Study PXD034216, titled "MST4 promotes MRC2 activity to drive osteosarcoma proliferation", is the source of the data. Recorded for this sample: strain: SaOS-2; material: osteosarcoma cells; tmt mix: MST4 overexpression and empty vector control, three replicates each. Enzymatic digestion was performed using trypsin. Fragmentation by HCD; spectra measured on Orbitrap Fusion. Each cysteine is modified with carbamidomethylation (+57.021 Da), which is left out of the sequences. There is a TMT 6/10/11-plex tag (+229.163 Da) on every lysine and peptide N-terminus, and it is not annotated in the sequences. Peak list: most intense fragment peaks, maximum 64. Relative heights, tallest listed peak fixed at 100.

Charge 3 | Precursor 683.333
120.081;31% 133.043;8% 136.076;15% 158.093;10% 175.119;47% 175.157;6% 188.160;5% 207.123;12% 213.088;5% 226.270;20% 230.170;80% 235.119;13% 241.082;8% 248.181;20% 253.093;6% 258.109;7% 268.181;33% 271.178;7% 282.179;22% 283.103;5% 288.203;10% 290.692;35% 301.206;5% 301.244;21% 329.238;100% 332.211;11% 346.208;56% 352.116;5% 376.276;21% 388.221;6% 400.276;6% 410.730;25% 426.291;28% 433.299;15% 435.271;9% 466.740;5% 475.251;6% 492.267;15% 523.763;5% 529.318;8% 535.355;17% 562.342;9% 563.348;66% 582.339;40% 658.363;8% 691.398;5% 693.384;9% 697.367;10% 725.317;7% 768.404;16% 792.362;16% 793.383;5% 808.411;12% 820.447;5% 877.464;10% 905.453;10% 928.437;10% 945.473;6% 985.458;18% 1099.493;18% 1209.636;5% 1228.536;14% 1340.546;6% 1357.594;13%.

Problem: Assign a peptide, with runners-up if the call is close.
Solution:
1) VPHQEENGCADFFIR, 99%

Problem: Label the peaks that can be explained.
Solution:
120.08  imm. F
133.04  imm. C(cam)
158.09  y1-NH3
175.12  y1
207.12  int PH-CO
230.17  whole tag
235.12  int PH
258.11  int QE
271.18  y2-NH3
282.18  b3²⁺
288.20  y2
301.24  a1
329.24  b1
346.21  b4²⁺
410.73  b5²⁺
426.29  b2
435.27  y3
466.74  b6-NH3²⁺
475.25  b6²⁺
523.76  b7-NH3²⁺
535.36  a3
563.35  b3
582.34  y4
697.37  y5
725.32  b11-NH3²⁺
768.40  y6
820.45  b5
928.44  y7
985.46  y8
1099.49  y9
1228.54  y10
1340.55  y11-NH3
1357.59  y11